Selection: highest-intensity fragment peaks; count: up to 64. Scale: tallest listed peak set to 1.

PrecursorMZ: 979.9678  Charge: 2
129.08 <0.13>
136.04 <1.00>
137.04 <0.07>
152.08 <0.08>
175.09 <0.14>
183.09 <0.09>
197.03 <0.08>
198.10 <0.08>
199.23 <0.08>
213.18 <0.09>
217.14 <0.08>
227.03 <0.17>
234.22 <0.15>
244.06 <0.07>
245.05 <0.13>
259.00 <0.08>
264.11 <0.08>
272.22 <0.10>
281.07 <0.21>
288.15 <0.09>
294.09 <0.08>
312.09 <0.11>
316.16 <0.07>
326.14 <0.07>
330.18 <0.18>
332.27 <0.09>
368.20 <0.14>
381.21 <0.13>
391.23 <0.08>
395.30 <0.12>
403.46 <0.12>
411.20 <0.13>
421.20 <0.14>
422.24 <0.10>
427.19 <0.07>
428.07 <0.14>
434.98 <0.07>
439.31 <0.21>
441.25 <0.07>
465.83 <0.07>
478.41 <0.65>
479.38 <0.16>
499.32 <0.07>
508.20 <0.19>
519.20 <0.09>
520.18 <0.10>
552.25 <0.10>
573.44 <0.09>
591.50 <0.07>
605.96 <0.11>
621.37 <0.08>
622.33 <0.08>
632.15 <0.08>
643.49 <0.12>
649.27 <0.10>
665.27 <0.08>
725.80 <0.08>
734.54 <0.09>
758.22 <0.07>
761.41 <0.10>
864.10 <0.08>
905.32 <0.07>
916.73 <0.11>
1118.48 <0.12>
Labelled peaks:
* 478.41 = y4
* 439.31 = b5-H3PO4
* 281.07 = b3-H3PO4
* 479.38 = y4 iso1
* 234.22 = y2
* 368.20 = b4-H3PO4
* 381.21 = y3
* 129.08 = y1-H2O
* 916.73 = y8
* 520.18 = b5-NH3
* 552.25 = b6-H3PO4
* 519.20 = b5-H2O
* 573.44 = y5-H2O
* 622.33 = a6
* 217.14 = y2-NH3
* 665.27 = b7-H3PO4
* 632.15 = b6-H2O
* 591.50 = y5
Proposed peptide: S[Phospho]PNSAILLS[Phospho]PVEIPFSK 90% or SPNS[Phospho]AILLS[Phospho]PVEIPFSK 5%
Modifications: phosphorylation on S1 and phosphorylation on S9 | Formula: C83H137N19O31P2 | Theoretical neutral mass: 1957.9203 Da | Error: +0.4 ppm | Cleavages seen: 5 of 16 | Protein: Syntabulin (Sybu, Q8BHS8) | Location: 549-565 | Species: Mus musculus

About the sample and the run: Derived from Mus musculus. The data come from Orbitrap Fusion Lumos. MS2 resolution: low (0.5 m/z tolerance).